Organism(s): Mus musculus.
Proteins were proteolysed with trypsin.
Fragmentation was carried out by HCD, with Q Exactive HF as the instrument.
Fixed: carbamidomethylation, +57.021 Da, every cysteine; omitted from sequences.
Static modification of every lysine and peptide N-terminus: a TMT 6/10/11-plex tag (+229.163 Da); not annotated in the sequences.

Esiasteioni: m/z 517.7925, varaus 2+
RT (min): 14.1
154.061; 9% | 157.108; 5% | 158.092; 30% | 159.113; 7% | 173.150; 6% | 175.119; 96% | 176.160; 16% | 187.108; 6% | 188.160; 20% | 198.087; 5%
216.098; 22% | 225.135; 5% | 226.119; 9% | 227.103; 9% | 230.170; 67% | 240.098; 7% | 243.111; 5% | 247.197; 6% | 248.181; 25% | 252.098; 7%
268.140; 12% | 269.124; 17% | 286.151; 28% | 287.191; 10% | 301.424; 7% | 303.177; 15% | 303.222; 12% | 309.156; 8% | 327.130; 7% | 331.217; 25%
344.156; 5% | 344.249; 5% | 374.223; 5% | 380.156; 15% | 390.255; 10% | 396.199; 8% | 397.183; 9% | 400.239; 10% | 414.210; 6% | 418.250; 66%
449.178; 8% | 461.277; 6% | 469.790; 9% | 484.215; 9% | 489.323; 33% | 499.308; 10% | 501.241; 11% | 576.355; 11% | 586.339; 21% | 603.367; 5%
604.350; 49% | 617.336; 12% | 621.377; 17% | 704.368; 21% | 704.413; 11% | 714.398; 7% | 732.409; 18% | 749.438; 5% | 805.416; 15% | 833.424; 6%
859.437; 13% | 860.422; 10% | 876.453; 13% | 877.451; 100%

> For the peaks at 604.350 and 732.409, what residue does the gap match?
For a gap of 128.059, the match is glutamine (Q), with residue mass 128.059.

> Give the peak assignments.
175.119 -> y1 +R | 303.177 -> y2 +Q | 617.336 -> y5 +VSQ | 704.368 -> y6 +S | 331.217 -> b1 +T | 418.250 -> b2 +S | 604.350 -> b4 +VS | 732.409 -> b5 +Q | 157.108 -> y1-H2O | 158.092 -> y1-NH3 | 286.151 -> y2-NH3 | 414.210 -> y3-NH3 | 501.241 -> y4-NH3 | 400.239 -> b2-H2O | 499.308 -> b3-H2O | 586.339 -> b4-H2O | 714.398 -> b5-H2O | 303.222 -> a1 | 390.255 -> a2 | 489.323 -> a3 | 576.355 -> a4 | 704.413 -> a5 | 159.113 -> internal SV-CO | 187.108 -> internal SV | 198.087 -> internal SQ-H2O | 216.098 -> internal SQ | 344.156 -> internal SQQ | 230.170 -> tag ion

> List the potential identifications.
TSVSQQR
Estimated confidence: very high
Not ruled out: -